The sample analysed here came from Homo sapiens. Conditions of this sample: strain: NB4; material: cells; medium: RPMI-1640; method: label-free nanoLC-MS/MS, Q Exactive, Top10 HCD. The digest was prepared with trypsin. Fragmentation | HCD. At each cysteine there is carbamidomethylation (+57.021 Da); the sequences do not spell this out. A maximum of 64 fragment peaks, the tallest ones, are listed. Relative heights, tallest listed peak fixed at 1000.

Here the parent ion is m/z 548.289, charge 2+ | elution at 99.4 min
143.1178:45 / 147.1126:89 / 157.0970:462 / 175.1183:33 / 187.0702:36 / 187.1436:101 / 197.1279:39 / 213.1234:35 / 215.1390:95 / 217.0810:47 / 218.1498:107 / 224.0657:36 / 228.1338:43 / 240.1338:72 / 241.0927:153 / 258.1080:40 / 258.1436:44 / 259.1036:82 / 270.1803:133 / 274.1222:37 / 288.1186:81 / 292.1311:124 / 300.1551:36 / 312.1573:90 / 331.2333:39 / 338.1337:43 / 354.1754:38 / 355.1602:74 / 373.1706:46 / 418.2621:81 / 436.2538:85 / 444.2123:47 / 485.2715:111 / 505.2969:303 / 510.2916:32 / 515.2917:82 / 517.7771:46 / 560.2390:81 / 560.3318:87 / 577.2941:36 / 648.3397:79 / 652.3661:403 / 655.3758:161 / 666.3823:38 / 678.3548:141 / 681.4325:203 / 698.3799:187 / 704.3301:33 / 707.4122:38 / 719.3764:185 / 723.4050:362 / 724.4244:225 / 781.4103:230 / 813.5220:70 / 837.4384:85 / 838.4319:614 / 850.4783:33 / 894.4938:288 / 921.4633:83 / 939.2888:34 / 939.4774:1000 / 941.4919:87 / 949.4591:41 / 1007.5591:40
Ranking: {"[+43.0058]-ITDAFSSLAK": 0.99}
Mods: carbamylation on the N-terminus | Calculated mass: 1094.5608 Da | Species: Homo sapiens
Identified fragments: 147.1126 (y1); 157.0970 (b1); 187.0702 (internal-DA); 217.0810 (internal-TD); 218.1498 (y2); 240.1338 (b2-H2O); 258.1436 (b2); 288.1186 (internal-TDA); 331.2333 (y3); 355.1602 (b3-H2O); 373.1706 (b3); 418.2621 (y4); 444.2123 (b4); 505.2969 (y5); 652.3661 (y6); 723.4050 (y7); 838.4319 (y8); 921.4633 (y9-H2O); 939.4774 (y9); 949.4591 (b9)